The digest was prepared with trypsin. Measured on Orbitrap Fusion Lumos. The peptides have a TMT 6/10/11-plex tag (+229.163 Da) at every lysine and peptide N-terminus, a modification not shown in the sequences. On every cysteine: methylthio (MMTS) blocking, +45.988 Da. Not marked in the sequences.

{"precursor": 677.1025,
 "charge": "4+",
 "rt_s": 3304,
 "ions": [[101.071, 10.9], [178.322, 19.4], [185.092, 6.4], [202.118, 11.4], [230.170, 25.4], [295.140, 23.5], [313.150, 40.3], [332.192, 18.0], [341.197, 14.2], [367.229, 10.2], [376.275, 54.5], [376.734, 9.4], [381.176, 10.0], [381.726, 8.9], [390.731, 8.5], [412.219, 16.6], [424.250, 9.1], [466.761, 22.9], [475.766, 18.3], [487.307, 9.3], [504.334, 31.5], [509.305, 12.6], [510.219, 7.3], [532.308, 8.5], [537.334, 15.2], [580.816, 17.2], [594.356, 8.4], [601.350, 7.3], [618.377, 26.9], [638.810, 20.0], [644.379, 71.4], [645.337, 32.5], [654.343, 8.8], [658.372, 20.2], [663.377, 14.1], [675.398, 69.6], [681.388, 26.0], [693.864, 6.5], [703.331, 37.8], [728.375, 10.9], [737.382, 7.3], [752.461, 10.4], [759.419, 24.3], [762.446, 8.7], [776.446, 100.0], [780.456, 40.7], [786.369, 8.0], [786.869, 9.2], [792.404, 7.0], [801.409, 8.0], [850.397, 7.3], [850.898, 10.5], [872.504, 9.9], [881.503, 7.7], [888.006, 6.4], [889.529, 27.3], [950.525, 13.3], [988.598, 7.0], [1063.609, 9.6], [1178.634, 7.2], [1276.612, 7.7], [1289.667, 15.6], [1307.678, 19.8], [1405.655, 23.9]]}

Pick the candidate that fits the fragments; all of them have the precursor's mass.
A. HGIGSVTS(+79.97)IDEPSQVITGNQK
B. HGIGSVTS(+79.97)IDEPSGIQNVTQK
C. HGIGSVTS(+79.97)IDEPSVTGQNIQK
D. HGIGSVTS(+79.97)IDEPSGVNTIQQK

Answer: A

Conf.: 95%
Labelled peaks: y1 376.275; y2 504.334; y3 618.377; y4 675.398; y5 776.446; y6 889.529; y7 988.598; b1 367.229; b2 424.250; b3 537.334; b4 594.356; b5 681.388; b5 2+ 341.197; b6 780.456; b6 2+ 390.731; b7 881.503; b10 1276.612; b10 2+ 638.810; b11 1405.655; b11 2+ 703.331; y2-NH3 487.307; y3-NH3 601.350; y4-NH3 658.372; y5-NH3 759.419; y6-NH3 872.504; b5-H2O 663.377; b5-H2O 2+ 332.192; b6-H2O 762.446; b6-H2O 2+ 381.726; b8-H3PO4 950.525; b8-H3PO4 2+ 475.766; b9-H3PO4 1063.609; b9-H3PO4 2+ 532.308; b10-H3PO4 1178.634; b11-H3PO4 1307.678; b11-H3PO4 2+ 654.343; b13-H2O 2+ 786.369; b14-H2O 2+ 850.397; a6 752.461; int. PS 185.092; int. PSQ-H2O 295.140; int. PSQ 313.150; int. PSQV 412.219; imm Q 101.071; cleaved tag 230.170; b13-H2O 2+ iso1 786.869; b14-H2O 2+ iso1 850.898